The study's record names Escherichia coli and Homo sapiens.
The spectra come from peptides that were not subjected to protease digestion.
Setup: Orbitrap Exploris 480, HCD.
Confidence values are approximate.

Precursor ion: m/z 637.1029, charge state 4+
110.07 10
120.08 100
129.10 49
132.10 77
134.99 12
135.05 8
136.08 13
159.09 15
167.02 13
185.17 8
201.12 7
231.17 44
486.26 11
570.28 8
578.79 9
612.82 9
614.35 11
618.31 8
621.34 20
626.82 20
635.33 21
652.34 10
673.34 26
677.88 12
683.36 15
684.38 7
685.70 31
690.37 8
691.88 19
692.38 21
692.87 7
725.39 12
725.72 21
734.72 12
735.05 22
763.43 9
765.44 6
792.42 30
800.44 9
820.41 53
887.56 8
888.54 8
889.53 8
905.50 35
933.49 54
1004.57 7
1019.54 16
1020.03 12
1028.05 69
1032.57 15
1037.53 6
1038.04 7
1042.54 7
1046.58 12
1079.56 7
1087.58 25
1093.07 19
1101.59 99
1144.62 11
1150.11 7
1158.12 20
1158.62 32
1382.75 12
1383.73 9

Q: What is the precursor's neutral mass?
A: With 1.00728 as the proton mass, (m/z − 1.00728) × 4 = 2544.382 Da.

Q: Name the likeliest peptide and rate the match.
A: KDLEKWQNNLLPSRQFGFIVL
ID confidence: 99%

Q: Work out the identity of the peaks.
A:
m/z 132.10: y1+
m/z 231.17: y2+
m/z 486.26: b4+
m/z 614.35: b5+
m/z 800.44: b6+
m/z 1042.54: b8+
m/z 578.79: b9++
m/z 635.33: b10++
m/z 1382.75: b11+
m/z 691.88: b11++
m/z 1028.05: b17++
m/z 685.70: b17+++
m/z 1101.59: b18++
m/z 734.72: b18+++
m/z 1158.12: b19++
m/z 570.28: b9-NH3++
m/z 626.82: b10-NH3++
m/z 683.36: b11-NH3++
m/z 1019.54: b17-NH3++
m/z 1093.07: b18-NH3++
m/z 673.34: PSRQFG internal
m/z 120.08: Imm-F
m/z 159.09: Imm-W
m/z 692.38: b11++ isotope
m/z 735.05: b18+++ isotope
m/z 1158.62: b19++ isotope

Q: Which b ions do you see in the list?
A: b4, b5, b6, b8, b9, b10, b11, b17, b18 and b19.